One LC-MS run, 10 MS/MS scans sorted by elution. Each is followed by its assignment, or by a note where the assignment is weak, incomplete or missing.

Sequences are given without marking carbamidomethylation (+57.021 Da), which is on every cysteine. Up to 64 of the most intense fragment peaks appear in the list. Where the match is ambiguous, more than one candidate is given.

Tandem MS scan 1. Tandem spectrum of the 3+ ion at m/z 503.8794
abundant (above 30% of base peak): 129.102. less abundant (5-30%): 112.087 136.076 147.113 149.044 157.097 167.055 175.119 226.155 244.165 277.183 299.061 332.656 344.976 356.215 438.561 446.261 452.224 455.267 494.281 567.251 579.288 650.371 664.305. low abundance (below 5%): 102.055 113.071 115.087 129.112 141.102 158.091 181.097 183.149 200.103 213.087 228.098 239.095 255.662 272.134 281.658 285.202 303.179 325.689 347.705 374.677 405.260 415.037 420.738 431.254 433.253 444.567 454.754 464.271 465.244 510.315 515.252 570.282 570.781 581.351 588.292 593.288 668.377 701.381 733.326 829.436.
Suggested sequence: GVKRS[Phospho]AS[Phospho]PDYNR [confident, 99%]
PTMs: phosphorylation on S5 and phosphorylation on S7
Elemental formula: C56H94N20O25P2
Calculated mass: 1508.6174 Da
Error: -0.7 ppm
Intensity explained: 50%
Cleavages seen: 5 of 11
Precursor neutral mass: 1508.616 Da
Peak annotations: 129.102 a2, 452.224 y3, 664.305 y5, 175.119 y1, 567.251 y4, 332.656 y5^2, 112.087 imm(R-17), 136.076 imm(Y), 157.097 b2, 374.677 b7-98^2, 581.351 b6-98, 272.134 y2-17, 158.091 y1-17, 213.087 int(PD), 129.112 imm(R), 733.326 y6-98, 510.315 b5-98, 255.662 b5-98^2, 285.202 int(KR)

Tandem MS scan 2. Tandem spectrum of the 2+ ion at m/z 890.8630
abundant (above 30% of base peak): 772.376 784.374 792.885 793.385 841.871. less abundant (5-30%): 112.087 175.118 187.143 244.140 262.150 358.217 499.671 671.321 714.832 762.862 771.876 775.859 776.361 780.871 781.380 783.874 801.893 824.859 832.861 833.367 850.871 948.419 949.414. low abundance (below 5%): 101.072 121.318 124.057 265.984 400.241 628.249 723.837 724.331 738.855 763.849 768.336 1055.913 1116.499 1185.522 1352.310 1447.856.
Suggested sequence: RSRS[Phospho]VS[Phospho]PCSNVESR [likely, 70%]; or RS[Phospho]RSVS[Phospho]PCSNVESR [unlikely, 10%]; or something unlisted [unlikely, 20%]
Precursor neutral mass: 1779.711 Da
Peak annotations, taking the likeliest candidate: 841.871 precursor-98^2, 262.150 y2, 244.140 b2, 112.087 imm(R-17), 175.118 y1, 949.414 y8 13C, 948.419 y8, 400.241 b3, 1116.499 y10-98

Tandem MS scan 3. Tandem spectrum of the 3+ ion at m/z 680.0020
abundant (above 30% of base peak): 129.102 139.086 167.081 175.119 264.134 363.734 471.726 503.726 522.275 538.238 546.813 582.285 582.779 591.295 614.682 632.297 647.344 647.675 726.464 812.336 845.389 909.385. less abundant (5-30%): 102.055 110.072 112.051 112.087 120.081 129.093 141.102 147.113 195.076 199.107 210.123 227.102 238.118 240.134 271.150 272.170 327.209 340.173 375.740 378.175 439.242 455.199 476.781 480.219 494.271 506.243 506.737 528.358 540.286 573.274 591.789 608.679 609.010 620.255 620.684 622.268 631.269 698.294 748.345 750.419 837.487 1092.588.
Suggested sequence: RNS[Phospho]VTPLAS[Phospho]PEPTKKPR [probable, 90%]; or RNSVT[Phospho]PLAS[Phospho]PEPTKKPR [unlikely, 5%]
PTMs: phosphorylation on S3 and phosphorylation on S9
Elemental formula: C81H142N26O31P2
Calculated mass: 2036.9810 Da
Error: +1.6 ppm
Intensity explained: 28%
Cleavages seen: 6 of 16
Precursor neutral mass: 2036.984 Da
Peak annotations, taking the likeliest candidate: 726.464 y6, 175.119 y1, 647.675 precursor-98^3 13C, 363.734 y6^2, 546.813 y10-98^2, 647.344 precursor-98^3, 620.255 b5-18, 439.242 b4-98, 476.781 y8^2, 750.419 b7-98, 102.055 imm(E), 112.087 imm(R-17), 540.286 b5-98, 272.170 y2, 528.358 y4, 837.487 y7-18, 271.150 b2, 340.173 b3-98

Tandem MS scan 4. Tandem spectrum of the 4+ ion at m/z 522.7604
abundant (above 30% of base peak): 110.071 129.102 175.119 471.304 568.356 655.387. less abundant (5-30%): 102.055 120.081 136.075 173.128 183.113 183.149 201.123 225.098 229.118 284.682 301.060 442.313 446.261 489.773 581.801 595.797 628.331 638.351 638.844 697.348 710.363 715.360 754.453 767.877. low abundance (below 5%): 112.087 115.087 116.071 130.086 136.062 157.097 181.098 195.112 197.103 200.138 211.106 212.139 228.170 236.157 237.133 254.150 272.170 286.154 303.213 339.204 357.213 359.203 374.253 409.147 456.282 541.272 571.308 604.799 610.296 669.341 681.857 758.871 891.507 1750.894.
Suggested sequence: KVEVDGSLS[Phospho]DSHVSPPAKR [probable, 95%]
PTMs: phosphorylation on S9
Elemental formula: C85H143N26O33P
Calculated mass: 2087.0048 Da
Error: +3.7 ppm
Intensity explained: 68%
Cleavages seen: 15 of 18
Precursor neutral mass: 2087.012 Da
Peak annotations: 110.071 imm(H), 655.387 y6, 568.356 y5, 175.119 y1, 471.304 y4, 201.123 int(SL), 284.682 y5^2, 754.453 y7, 581.801 y11-98^2, 225.098 int(SH), 229.118 int(VE), 183.113 int(SL-18), 102.055 imm(E), 489.773 y9^2, 628.331 b6, 710.363 y14-98^2, 767.877 y15-98^2, 173.128 int(SL-28), 446.261 y8^2, 715.360 b7, 697.348 b7-18, 681.857 y13-98^2, 237.133 int(HV), 374.253 y3, 195.112 int(PP), 456.282 b4, 339.204 b3-18, 211.106 int(VE-18), 228.170 b2, 357.213 b3, 112.087 imm(R-17), 197.103 int(SH-28), 571.308 b5, 236.157 y4^2, 286.154 b5^2, 200.138 int(AK), 891.507 y8, 303.213 y2

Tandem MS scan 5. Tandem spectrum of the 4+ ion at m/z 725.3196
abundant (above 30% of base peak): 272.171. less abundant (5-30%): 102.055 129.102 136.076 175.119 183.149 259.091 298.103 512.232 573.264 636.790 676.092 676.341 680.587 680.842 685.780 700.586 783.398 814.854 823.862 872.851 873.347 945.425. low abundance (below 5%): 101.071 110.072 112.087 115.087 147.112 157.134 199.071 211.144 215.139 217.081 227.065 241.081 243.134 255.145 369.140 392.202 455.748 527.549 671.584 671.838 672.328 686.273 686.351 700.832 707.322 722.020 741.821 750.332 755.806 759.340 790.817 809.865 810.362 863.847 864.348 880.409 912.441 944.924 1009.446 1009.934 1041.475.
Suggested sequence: RLGRGS[Phospho]VSDCSDGTSELEEPLGEDPR [possible, 50%]; or RLGRGSVS[Phospho]DCSDGTSELEEPLGEDPR [unlikely, 30%]; or RLGRGSVSDCS[Phospho]DGTSELEEPLGEDPR [unlikely, 5%]
Precursor neutral mass: 2897.249 Da
Peak annotations, taking the likeliest candidate: 272.171 y2, 783.398 y7, 175.119 y1, 102.055 imm(E), 636.790 b12-98^2, 823.862 b16-98^2, 183.149 int(PL-28), 512.232 int(PLGED), 573.264 y5, 873.347 b16^2 13C, 685.780 b12^2, 259.091 int(EE), 945.425 b18-98^2 13C, 872.851 b16^2, 912.441 y8, 864.348 b16-17^2, 211.144 int(PL), 199.071 int(SE-18), 217.081 int(SE), 1041.475 y9, 1009.446 b19-98^2, 755.806 b14-18^2, 392.202 y7^2, 700.832 precursor-98^4, 243.134 int(EL), 880.409 b17-98^2, 944.924 b18-98^2, 255.145 y2-17, 455.748 b9-98^2, 759.340 b15-98^2, 241.081 int(EE-18), 112.087 imm(R-17), 863.847 b16-18^2, 215.139 int(EL-28), 686.351 y6

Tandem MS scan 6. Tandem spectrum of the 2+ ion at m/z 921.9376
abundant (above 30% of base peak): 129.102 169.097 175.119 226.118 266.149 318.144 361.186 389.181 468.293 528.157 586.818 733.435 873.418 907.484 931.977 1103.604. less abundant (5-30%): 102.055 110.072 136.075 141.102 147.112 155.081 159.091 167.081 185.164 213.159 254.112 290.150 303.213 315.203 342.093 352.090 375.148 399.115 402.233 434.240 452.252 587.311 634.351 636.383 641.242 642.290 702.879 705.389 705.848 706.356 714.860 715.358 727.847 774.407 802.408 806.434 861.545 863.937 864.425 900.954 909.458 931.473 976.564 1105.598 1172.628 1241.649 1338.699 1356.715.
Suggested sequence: APGYPSS[Phospho]PVTTASGTTLR [confident, 98%]
PTMs: phosphorylation on S7
Elemental formula: C76H124N21O30P
Calculated mass: 1841.8561 Da
Error: +2.5 ppm
Intensity explained: 42%
Cleavages seen: 9 of 17
Precursor neutral mass: 1841.861 Da
Peak annotations: 361.186 a4, 1103.604 y11, 226.118 b3, 907.484 y9, 586.818 y12-98^2, 389.181 b4, 175.119 y1, 318.144 int(PGY), 169.097 b2, 141.102 a2, 1356.715 y14-98, 806.434 y8, 727.847 y14^2, 136.075 imm(Y), 352.090 int(PSS[Phospho]), 705.389 y7, 634.351 y6, 1172.628 y12-98, 642.290 b7-98

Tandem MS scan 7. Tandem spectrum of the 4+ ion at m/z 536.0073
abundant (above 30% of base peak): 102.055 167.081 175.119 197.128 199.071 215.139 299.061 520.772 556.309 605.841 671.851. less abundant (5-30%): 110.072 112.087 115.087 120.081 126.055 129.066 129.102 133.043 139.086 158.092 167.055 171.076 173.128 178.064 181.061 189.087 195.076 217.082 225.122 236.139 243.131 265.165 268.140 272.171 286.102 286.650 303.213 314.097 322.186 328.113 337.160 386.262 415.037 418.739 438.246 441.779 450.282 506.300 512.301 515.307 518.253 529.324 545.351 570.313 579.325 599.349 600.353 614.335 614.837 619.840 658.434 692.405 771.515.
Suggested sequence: EIESEIDS[Phospho]EEELINKKR [confident, 98%]
PTMs: phosphorylation on S8
Elemental formula: C86H146N23O38P
Calculated mass: 2139.9937 Da
Error: +3.0 ppm
Intensity explained: 33%
Cleavages seen: 7 of 16
Precursor neutral mass: 2140.000 Da
Peak annotations: 175.119 y1, 102.055 a1, 215.139 a2, 671.851 y11-98^2, 545.351 y4, 658.434 y5, 225.122 b2-18, 243.131 b2, 112.087 imm(R-17), 515.307 y8^2, 303.213 y2, 614.837 y10-98^2 13C, 614.335 y10-98^2, 771.515 y6, 386.262 y6^2, 441.779 y7-18^2, 506.300 y8-18^2, 158.092 y1-17

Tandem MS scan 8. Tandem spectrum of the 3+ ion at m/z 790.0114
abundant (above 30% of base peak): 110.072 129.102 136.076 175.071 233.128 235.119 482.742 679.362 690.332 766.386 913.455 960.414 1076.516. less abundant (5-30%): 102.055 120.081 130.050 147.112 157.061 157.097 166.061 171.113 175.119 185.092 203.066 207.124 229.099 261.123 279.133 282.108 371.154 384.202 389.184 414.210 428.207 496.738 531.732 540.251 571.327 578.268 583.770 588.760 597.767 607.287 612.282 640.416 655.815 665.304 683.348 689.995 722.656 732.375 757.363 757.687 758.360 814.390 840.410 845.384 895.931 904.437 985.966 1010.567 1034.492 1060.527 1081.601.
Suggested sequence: DSPYQSRGS[Phospho]PHYFSPFRPY [probable, 85%]; or DSPYQS[Phospho]RGSPHYFSPFRPY [unlikely, 15%]
PTMs: phosphorylation on S9
Elemental formula: C106H143N28O33P
Calculated mass: 2367.0110 Da
Error: +0.6 ppm
Intensity explained: 56%
Cleavages seen: 7 of 18
Precursor neutral mass: 2367.012 Da
Peak annotations, taking the likeliest candidate: 913.455 y7, 1076.516 y8, 235.119 int(PH), 110.072 imm(H), 766.386 y6, 175.071 a2, 960.414 b9-98, 136.076 imm(Y), 690.332 y11-98^2, 597.767 b11-98^2, 1034.492 y17-98^2, 207.124 int(PH-28), 904.437 y15-98^2, 120.081 imm(F), 282.108 b3-18, 279.133 y2, 985.966 y16-98^2, 261.123 y2-18, 655.815 y10^2, 840.410 y14-98^2, 203.066 b2, 185.092 int(SP), 607.287 y9^2, 389.184 int(PYQ), 157.097 int(SP-28), 722.656 y17^3

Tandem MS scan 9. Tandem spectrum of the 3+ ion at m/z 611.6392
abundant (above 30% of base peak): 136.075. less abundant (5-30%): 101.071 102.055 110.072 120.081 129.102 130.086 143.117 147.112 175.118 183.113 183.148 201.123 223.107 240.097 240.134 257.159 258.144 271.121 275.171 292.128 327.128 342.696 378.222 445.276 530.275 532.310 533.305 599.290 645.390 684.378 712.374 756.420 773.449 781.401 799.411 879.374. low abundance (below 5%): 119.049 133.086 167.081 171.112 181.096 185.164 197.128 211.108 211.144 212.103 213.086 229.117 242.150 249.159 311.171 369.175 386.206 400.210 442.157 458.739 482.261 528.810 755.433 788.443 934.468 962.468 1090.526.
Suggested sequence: MRLES[Phospho]LSYQLSGLQK [probable, 95%]
PTMs: phosphorylation on S5
Elemental formula: C76H130N21O27PS
Calculated mass: 1831.8903 Da
Error: +3.0 ppm
Intensity explained: 66%
Cleavages seen: 8 of 14
Precursor neutral mass: 1831.896 Da
Peak annotations: 136.075 imm(Y), 129.102 y1-18, 532.310 y5, 645.390 y6, 258.144 y2-17, 799.411 b7-98, 275.171 y2, 101.071 imm(Q), 599.290 b5-98, 712.374 b6-98, 756.420 y7-17, 879.374 b7-18, 201.123 b3^2, 102.055 imm(E), 130.086 y1-17, 445.276 y4, 292.128 int(YQ), 378.222 y7-18^2, 147.112 y1, 257.159 y2-18, 143.117 int(GL-28), 773.449 y7, 530.275 b4, 271.121 b2-17, 962.468 b8-98, 171.112 int(GL), 755.433 y7-18, 242.150 int(QL), 1090.526 b9-98, 400.210 b7-98^2, 386.206 int(QLSG)

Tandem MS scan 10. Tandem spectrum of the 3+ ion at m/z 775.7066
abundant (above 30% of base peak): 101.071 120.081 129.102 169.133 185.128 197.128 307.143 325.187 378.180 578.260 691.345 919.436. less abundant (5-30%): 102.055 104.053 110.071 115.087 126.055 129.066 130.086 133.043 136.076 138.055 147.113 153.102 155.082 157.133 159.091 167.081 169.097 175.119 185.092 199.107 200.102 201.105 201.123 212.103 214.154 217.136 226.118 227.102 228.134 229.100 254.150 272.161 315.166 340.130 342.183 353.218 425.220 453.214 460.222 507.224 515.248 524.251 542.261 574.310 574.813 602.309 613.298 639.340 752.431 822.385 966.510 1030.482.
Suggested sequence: ALSVQASLMT[Phospho]PVQPMLAEACK [likely, 65%]; or ALSVQAS[Phospho]LMTPVQPMLAEACK [unlikely, 30%]
Precursor neutral mass: 2324.098 Da
Peak annotations, taking the likeliest candidate: 919.436 y8, 325.187 int(PVQ), 101.071 imm(Q), 129.102 y1-18, 378.180 y3, 578.260 y5, 691.345 y6, 307.143 y2, 185.128 b2, 157.133 a2, 507.224 y4, 254.150 b3-18, 102.055 imm(E), 460.222 y8^2, 515.248 y9-18^2, 342.183 int(PML), 822.385 y7, 752.431 b8-18, 104.053 imm(M), 147.113 y1, 542.261 int(PMLAE), 133.043 imm(C(cam)), 524.251 y9^2, 272.161 b3, 130.086 y1-17, 353.218 b4-18, 639.340 b7-18, 613.298 int(PMLAEA), 315.166 int(SVQ)

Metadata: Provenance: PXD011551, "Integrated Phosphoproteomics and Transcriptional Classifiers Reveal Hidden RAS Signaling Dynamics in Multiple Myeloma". The sample comes from Homo sapiens. Sample details: health: multiple myeloma; strain: AMO-1; extract: phosphopeptide enrichment (Fe3+-IMAC). The proteins were cleaved with trypsin. Spectra from Q Exactive Plus, fragmentation method HCD.